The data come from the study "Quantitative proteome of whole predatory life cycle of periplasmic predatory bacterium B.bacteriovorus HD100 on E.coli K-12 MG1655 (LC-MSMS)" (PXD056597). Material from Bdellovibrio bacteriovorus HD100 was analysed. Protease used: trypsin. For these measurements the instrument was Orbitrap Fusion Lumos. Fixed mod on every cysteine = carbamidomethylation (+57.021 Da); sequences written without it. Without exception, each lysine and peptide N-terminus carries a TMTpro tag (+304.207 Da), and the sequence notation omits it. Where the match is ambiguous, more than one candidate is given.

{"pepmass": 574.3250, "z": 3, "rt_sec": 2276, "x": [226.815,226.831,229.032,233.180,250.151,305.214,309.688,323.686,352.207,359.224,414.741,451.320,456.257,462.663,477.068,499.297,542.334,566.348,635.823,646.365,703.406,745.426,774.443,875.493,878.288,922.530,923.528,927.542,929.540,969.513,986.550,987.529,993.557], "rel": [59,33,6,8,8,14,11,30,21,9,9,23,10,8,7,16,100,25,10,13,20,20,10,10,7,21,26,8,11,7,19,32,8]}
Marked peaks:
| m/z | ion |
|---|---|
| 250.15 | b2++ |
| 305.21 | intact tag |
| 323.69 | b3++ |
| 352.21 | y3++ |
| 414.74 | b5-H2O++ |
| 451.32 | y1+ |
| 499.30 | b2+ |
| 566.35 | y2+ |
| 635.82 | b9++ |
| 646.37 | b3+ |
| 703.41 | y3+ |
| 745.43 | b4+ |
| 774.44 | y4+ |
| 875.49 | y5+ |
Proposed peptides:
- HGFVTTAHDK (confidence 0.99)
Molecular formula: C65[13C]14H123N17[15N]4O21; Theoretical neutral mass: 1719.9553 Da; Precursor error: -1.3 ppm; Share of listed intensity explained: 37%; Bond coverage: 8 of 9; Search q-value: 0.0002; Protein: Uncharacterized protein (Bd2680, Q6MJT8); Location: 1502-1511; Organism: Bdellovibrio bacteriovorus; Observed mass: 1719.953 Da; Order taken from the database: H1-G2